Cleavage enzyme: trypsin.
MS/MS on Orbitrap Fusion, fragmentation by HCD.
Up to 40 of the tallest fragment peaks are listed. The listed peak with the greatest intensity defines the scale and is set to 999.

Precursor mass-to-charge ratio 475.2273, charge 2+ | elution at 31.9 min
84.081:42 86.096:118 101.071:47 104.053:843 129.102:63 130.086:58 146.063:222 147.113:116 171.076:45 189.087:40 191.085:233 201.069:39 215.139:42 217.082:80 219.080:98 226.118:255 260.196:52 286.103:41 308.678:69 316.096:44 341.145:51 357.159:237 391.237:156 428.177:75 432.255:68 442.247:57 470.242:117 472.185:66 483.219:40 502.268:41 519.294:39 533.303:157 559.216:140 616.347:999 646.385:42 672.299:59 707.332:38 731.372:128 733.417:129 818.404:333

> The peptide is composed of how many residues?
Residues: 8.

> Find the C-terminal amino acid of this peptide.
The residue is lysine (K).

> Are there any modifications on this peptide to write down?
No, none.

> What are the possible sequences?
- MSDPQMIK (confidence 99%)

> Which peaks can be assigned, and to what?
84.081 imm(K-NH3) | 86.096 imm(L/I) | 101.071 imm(Q) | 104.053 imm(M) | 129.102 y1-H2O | 130.086 y1-NH3 | 147.113 y1 | 191.085 a2 | 201.069 b2-H2O | 219.080 b2 | 226.118 PQ internal | 260.196 y2 | 308.678 y5 2+ | 316.096 b3-H2O | 341.145 DPQ internal | 357.159 PQM internal | 391.237 y3 | 428.177 SDPQ internal | 470.242 PQMI internal | 472.185 DPQM internal | 502.268 y4-NH3 | 519.294 y4 | 559.216 b5 | 616.347 y5 | 731.372 y6 | 818.404 y7

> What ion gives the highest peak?
m/z: 616.347 | Ion: y5 | Description: the last 5 residues (PQMIK), charge 1+

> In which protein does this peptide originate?
Pyridoxal 5'-phosphate synthase subunit PDX1.3 (PDX13, Q8L940), residues 77 to 84; the same sequence is also encoded elsewhere (other genes: 1).